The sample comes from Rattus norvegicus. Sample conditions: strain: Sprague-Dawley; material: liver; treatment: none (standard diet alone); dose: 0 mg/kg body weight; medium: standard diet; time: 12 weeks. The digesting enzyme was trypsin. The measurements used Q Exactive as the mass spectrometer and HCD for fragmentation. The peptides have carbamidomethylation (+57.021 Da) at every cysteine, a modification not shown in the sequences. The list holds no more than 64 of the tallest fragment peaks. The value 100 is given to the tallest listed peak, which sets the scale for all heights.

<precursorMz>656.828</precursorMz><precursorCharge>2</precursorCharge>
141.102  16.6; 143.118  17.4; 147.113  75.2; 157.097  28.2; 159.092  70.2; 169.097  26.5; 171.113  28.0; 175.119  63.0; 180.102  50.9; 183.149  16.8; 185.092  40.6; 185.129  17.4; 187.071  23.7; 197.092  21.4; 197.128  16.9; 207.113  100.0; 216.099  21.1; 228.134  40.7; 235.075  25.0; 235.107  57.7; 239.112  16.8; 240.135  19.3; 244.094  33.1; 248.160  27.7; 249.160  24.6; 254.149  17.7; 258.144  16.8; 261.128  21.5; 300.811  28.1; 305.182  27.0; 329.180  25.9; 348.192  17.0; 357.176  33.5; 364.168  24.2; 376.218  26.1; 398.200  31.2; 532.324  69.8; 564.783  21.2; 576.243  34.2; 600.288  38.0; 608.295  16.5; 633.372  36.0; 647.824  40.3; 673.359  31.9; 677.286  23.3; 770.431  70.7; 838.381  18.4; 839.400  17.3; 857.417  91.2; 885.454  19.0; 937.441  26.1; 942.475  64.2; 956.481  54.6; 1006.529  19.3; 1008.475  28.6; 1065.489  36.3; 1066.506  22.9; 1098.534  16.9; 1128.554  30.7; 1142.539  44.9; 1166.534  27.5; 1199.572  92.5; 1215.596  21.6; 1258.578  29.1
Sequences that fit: no peptide assigned